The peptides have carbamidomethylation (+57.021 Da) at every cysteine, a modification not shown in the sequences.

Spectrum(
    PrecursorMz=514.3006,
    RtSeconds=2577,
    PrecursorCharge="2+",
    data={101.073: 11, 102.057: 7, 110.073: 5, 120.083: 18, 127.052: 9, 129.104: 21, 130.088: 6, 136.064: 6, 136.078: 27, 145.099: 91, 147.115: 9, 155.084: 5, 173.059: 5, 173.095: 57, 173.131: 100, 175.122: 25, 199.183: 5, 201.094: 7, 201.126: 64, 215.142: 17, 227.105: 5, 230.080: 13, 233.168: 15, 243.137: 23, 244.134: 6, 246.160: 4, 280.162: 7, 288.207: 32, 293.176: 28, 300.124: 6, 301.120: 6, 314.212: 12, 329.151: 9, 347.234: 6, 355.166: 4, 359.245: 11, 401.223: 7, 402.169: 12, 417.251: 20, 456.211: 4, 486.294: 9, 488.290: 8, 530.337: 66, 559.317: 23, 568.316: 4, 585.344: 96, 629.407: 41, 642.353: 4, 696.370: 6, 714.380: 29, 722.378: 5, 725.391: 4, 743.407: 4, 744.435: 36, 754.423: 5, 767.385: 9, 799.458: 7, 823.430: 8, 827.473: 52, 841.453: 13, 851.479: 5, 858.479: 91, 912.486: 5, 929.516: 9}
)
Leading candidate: SIIEPEIAR (99%)
PTMs: none | Formula: C45H78N12O15 | Monoisotopic mass: 1026.5710 Da | Precursor mass error: +15.3 ppm | Backbone bonds with an ion: 7 of 8 | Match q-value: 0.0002 | Precursor neutral mass: 1026.587 Da
Ion assignments:
175.122,y1
246.160,y2
359.245,y3
488.290,y4
585.344,y5
293.176,y5 2+
827.473,y7
201.126,b2
314.212,b3
568.316,y5-NH3
696.370,y6-H2O
173.131,a2
102.057,imm(E)

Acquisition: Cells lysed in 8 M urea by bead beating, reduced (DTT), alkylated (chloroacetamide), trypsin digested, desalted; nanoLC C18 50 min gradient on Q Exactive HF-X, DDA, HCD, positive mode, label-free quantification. The sample: material: bacterial cells; medium: meat simulation medium; time: exponential growth phase. The sample was digested using trypsin. Data were collected with HCD fragmentation on Q Exactive HF-X.